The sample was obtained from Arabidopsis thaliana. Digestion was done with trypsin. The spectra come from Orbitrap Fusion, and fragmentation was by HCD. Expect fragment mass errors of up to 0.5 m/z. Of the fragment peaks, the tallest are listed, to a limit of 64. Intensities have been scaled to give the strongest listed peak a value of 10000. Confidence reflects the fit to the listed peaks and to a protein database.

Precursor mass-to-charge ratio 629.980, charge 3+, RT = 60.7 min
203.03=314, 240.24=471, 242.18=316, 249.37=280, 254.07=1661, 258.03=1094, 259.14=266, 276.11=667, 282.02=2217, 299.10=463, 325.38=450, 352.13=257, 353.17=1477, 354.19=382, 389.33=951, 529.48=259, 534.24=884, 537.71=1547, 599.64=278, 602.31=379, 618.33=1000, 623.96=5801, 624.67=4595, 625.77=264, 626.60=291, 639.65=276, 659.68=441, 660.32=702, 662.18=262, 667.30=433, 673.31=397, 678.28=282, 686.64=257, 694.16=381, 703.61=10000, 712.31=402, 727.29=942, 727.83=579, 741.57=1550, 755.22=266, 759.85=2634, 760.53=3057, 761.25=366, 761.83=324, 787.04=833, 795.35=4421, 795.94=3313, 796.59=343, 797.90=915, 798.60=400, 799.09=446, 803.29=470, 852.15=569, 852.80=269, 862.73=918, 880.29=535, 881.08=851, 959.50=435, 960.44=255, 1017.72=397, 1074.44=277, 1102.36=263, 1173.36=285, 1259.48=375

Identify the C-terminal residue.
Residue: lysine (K).

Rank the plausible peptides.
- QGIALSDEDRMPWLEK (0.99)

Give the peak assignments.
703.61 y11 2+
623.96 precursor-H2O 3+
795.35 y13 2+
759.85 y12 2+
282.02 b3-NH3
741.57 b13-H2O 2+
537.71 y8 2+
353.17 b4-NH3 or y8-H2O 3+
258.03 y2-H2O
389.33 y3
797.90 b14-H2O 2+
534.24 b10-H2O 2+
276.11 y2
852.15 y14 2+
803.29 y6
299.10 b3
959.50 y7
667.30 b7-H2O
602.31 y9 2+
1074.44 y8
352.13 b4-H2O
960.44 y7 13C